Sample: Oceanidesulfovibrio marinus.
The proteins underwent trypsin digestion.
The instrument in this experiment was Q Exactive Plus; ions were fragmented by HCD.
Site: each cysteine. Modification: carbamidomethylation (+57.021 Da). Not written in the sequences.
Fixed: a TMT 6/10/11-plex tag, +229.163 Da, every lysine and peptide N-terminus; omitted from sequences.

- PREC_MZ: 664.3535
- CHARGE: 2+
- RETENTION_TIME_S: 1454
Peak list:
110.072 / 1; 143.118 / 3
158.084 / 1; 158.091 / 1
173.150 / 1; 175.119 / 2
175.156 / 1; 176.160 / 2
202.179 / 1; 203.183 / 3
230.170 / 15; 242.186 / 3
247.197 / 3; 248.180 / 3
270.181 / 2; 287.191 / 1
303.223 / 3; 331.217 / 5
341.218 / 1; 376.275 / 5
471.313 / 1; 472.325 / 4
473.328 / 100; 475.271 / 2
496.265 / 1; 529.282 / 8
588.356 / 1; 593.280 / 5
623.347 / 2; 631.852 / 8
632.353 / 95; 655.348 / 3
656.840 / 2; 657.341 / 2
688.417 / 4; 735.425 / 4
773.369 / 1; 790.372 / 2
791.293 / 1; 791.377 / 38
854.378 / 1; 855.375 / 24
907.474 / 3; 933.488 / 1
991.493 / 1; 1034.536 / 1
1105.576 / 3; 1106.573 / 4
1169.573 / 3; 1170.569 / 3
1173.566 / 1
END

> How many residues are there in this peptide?
Number of residues: 7.

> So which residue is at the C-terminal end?
K = lysine.

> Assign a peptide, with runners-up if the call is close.
TM(+15.99)DFDPK, probability 99%

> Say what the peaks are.
cleaved tag 230.170
a1 303.223
b1 331.217
y1 376.275
y2 473.328
b3-CH4SO 529.282
y3 588.356
b3 593.280
parent-CH4SO++ 632.353
parent-H2O++ 655.348
y4 735.425
b5-CH4SO 791.377
b5 855.375
y6-CH4SO 933.488